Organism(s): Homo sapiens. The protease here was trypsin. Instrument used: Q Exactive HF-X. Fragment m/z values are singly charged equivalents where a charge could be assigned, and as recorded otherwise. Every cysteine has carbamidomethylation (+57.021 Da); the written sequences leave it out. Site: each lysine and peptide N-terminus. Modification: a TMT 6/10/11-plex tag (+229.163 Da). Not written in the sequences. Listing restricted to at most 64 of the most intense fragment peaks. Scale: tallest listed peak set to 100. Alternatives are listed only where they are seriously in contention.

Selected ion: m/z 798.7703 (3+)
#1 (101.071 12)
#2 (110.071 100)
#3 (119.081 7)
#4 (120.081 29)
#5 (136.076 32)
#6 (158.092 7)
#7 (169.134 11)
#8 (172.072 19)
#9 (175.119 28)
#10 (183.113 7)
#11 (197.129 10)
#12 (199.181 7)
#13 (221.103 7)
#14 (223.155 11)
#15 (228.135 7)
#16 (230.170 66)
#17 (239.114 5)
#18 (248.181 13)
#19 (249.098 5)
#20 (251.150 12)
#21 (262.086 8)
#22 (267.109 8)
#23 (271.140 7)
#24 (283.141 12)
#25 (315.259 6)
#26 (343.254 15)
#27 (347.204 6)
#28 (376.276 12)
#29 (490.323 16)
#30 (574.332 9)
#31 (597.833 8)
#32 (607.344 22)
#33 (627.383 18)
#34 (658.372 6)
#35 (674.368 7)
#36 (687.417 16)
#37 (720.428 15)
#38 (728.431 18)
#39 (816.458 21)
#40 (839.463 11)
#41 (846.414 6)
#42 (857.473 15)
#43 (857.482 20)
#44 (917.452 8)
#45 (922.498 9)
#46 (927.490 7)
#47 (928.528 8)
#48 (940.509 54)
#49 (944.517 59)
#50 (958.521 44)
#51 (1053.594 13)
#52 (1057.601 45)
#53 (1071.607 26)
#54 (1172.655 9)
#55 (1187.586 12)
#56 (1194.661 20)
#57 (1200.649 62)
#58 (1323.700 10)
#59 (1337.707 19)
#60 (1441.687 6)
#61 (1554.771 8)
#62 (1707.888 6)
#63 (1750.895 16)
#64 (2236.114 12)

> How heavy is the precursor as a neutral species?
Evaluating 3 × (m/z − 1.00728) gives 2393.289 Da.

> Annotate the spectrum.
  175.119 y1
  347.204 y3
  574.332 y5
  687.417 y6
  816.458 y7
  944.517 y8
  1057.601 y9
  1194.661 y10
  597.833 y10^2
  1323.700 y11
  343.254 b1
  490.323 b2
  627.383 b3
  728.431 b4
  857.473 b5
  958.521 b6
  1071.607 b7
  1200.649 b8
  1337.707 b9
  1707.888 b12
  158.092 y1-NH3
  927.490 y8-NH3
  1750.895 y15-NH3
  839.463 b5-H2O
  940.509 b6-H2O
  1053.594 b7-H2O
  315.259 a1
  1172.655 a8
  221.103 internal-HT-H2O
  223.155 internal-HL-CO
  228.135 internal-IN
  239.114 internal-HT
  249.098 internal-EH-H2O
  251.150 internal-HL
  267.109 internal-EH
  101.071 imm. Q
  110.071 imm. H
  120.081 imm. F
  230.170 intact tag

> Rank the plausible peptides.
LFHTETLEHLQEINIATR
Est. probability: 99%

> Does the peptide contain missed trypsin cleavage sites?
None were missed.

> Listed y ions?
y1, y3, y5, y6, y7, y8, y9, y10 and y11.

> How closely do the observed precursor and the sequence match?
The calculated m/z equals 798.7708; accordingly, the error equals -0.6 ppm.